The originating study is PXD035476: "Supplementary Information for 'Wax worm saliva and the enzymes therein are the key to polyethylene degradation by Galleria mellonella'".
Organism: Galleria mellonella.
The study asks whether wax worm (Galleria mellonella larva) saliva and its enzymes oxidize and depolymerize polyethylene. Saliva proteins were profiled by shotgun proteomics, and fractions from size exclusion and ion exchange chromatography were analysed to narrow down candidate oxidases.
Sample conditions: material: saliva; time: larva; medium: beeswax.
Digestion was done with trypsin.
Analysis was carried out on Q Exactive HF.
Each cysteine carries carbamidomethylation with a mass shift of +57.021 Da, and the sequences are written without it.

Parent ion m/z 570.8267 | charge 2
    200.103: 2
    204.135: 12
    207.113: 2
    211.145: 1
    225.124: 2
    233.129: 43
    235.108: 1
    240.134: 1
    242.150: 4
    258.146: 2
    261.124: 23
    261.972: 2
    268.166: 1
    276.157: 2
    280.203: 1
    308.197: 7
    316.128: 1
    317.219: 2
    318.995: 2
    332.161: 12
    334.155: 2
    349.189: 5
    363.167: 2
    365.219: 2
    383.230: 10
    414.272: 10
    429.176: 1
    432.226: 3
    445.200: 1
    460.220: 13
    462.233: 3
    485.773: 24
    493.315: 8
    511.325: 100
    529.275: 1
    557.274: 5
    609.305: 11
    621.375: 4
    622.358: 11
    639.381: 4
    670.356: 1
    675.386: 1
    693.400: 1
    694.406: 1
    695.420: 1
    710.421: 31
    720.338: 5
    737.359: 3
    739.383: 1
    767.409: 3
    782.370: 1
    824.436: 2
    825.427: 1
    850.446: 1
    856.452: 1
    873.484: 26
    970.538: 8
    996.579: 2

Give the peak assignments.
m/z 204.135: y(2)
m/z 317.219: y(3)
m/z 414.272: y(4)
m/z 511.325: y(5)
m/z 639.381: y(6)
m/z 710.421: y(7)
m/z 873.484: y(8)
m/z 970.538: y(9)
m/z 485.773: y(9)^2
m/z 268.166: b(3)
m/z 824.436: b(8)
m/z 622.358: y(6)-NH3
m/z 693.400: y(7)-NH3
m/z 856.452: y(8)-NH3
m/z 200.103: internal AQ
m/z 207.113: internal YA-CO
m/z 211.145: internal IP
m/z 233.129: internal PY-CO
m/z 235.108: internal YA
m/z 261.124: internal PY
m/z 308.197: internal PPI
m/z 332.161: internal PYA
m/z 363.167: internal YAQ
m/z 365.219: internal PPIG
m/z 460.220: internal PYAQ
m/z 557.274: internal PYAQP

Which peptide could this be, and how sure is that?
GIPYAQPPIGK
Probability correct: 99%

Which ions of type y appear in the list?
y2, y3, y4, y5, y6, y7, y8 and y9.

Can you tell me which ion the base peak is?
mz=511.325; ion=y(5); description=the last 5 residues (PPIGK), charge 1+

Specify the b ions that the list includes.
b3 and b8.